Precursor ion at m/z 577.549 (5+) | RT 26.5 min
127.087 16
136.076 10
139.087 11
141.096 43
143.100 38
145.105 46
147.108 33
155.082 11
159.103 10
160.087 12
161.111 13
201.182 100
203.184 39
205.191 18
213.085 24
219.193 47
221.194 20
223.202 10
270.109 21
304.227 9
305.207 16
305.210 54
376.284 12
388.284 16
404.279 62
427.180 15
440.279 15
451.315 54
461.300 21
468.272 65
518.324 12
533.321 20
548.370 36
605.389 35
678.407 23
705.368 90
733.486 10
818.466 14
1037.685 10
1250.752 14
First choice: [iTRAQ8plex]-VEGDLK[iTRAQ8plex]GPDVDIK[iTRAQ8plex]GPK[iTRAQ8plex] - 0.99
Modifications: an iTRAQ 8-plex tag on the N-terminus, an iTRAQ 8-plex tag on K6, an iTRAQ 8-plex tag on K13 and an iTRAQ 8-plex tag on K16 | Chemical formula: C101[13C]28H219N31[15N]4O37 | Theoretical neutral mass: 2882.7152 Da | Matched intensity: 38% | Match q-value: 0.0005 | Protein: AHNAK nucleoprotein (Ahnak, E9Q616) | Order taken from the database: G3-D4, L5-K6, G7-I12
Peak labels:
270.109,int GPD
305.210,tag ion
376.284,a1
404.279,b1
427.180,int PDVD
451.315,y1
533.321,b2
548.370,y2
605.389,y3
705.368,b4
1037.685,y4
1250.752,b6

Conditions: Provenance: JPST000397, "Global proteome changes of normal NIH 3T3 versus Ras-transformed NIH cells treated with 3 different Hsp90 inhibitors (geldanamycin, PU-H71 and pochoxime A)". The material is from Mus musculus. Protease used: trypsin. Mass spectrometer used: TripleTOF 5600.